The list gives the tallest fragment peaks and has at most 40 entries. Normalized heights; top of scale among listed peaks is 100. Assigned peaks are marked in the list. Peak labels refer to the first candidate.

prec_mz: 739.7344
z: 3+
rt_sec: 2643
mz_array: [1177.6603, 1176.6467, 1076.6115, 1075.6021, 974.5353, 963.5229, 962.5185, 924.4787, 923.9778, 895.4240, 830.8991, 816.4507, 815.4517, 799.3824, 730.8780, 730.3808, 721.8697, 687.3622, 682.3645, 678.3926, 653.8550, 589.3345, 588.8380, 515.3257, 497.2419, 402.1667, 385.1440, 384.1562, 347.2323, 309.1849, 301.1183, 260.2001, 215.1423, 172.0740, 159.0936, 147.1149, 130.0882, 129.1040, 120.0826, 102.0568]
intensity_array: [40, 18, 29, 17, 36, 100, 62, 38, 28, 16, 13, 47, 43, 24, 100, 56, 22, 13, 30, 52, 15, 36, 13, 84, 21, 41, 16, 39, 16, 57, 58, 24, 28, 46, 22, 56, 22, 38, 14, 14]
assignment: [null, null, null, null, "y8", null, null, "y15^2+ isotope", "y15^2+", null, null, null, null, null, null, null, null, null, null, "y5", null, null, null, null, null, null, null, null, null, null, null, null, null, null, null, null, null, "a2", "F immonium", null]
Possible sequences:
- VGITPLQHM(ox)SYPAQLDFKR	60%
Measured neutral mass: 2216.181 Da

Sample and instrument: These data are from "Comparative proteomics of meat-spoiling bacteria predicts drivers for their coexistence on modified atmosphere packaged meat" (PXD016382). The sample: material: bacterial cells; medium: meat simulation medium; time: exponential growth phase. The peptides come from proteins digested with trypsin. Fragmentation: HCD; instrument: Q Exactive HF-X.